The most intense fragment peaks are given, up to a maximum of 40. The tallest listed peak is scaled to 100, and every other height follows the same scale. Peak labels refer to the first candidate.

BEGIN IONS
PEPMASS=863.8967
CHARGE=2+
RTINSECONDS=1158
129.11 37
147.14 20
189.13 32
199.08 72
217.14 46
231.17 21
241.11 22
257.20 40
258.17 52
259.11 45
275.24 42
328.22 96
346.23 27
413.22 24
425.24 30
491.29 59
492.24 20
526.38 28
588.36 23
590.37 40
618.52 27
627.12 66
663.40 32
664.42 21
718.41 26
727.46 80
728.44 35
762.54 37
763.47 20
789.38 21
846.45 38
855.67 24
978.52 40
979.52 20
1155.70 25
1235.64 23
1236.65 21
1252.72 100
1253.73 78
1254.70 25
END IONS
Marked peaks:
m/z 147.14: y1 +K
m/z 275.24: y2 +Q
m/z 491.29: y4 +TD
m/z 590.37: y5 +V
m/z 727.46: y6 +H
m/z 1155.70: y10
m/z 1252.72: y11 +P
m/z 627.12: y11²⁺
m/z 217.14: b2 +DT
m/z 346.23: b3 +E
m/z 1236.65: b11
m/z 129.11: y1-H2O
m/z 257.20: y2-H2O
m/z 258.17: y2-NH3
m/z 1235.64: y11-NH3
m/z 199.08: b2-H2O
m/z 328.22: b3-H2O
m/z 189.13: a2
m/z 492.24: y4 13C
m/z 728.44: y6 13C
m/z 1253.73: y11 13C
Peptide call: DTEEPSNNIHVTDQK - firm, 99%
Calculated mass: 1725.7806 Da; Matched intensity: 66%; Bonds covered: 9 of 14; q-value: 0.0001; Protein: Ras-related protein Rab-10 (A0A913XR21)

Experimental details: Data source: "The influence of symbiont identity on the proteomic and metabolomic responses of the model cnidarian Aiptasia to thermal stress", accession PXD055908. The sample comes from Exaiptasia diaphana. Recorded for this sample: material: host tissue fraction (symbionts removed). The digesting enzyme was trypsin. Instrument and fragmentation method: Orbitrap Fusion Lumos, HCD. Low-resolution MS/MS; allow 0.5 m/z on fragment masses.